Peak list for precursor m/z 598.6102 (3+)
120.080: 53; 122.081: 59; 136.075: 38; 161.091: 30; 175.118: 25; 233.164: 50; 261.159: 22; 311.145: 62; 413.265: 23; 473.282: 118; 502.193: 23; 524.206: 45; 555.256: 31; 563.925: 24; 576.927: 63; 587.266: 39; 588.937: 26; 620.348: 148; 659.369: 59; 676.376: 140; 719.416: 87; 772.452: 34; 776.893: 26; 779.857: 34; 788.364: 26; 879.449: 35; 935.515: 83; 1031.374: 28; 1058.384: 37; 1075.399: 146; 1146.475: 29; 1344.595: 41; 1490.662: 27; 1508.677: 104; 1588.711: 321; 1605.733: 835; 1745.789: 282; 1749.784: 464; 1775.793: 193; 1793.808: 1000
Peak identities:
- 1793.81: precursor+
- 1605.73: y13+
- 1588.71: y13-NH3+
- 620.35: y5+
- 1075.40: b9+
- 473.28: y4+
- 1508.68: y12+
- 719.42: y6+
- 120.08: immonium F
- 1344.60: y11-NH3+
- 136.08: immonium Y
- 161.09: a2+
- 1490.66: y12-H2O+
- 175.12: y1+
Hits:
1. STPFQPYSEVFGIQR, carrying a calcium ion in place of two protons (+37.947 Da) at an undetermined site (20%)
2. STPFQPYSEVFGLQR with a calcium ion in place of two protons (+37.947 Da) (unlocalised) (20%)
These differ only by I and L, which have the same mass.
Measured neutral mass: 1792.809 Da

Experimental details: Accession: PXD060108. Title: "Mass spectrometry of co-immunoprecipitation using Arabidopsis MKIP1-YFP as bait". The sample comes from Arabidopsis thaliana. Conditions of this sample: strain: Col-0; extract: anti-YFP co-immunoprecipitate. Digested with trypsin. Measured on Q Exactive. The software merged each recognised isotope cluster into one peak at charge 1.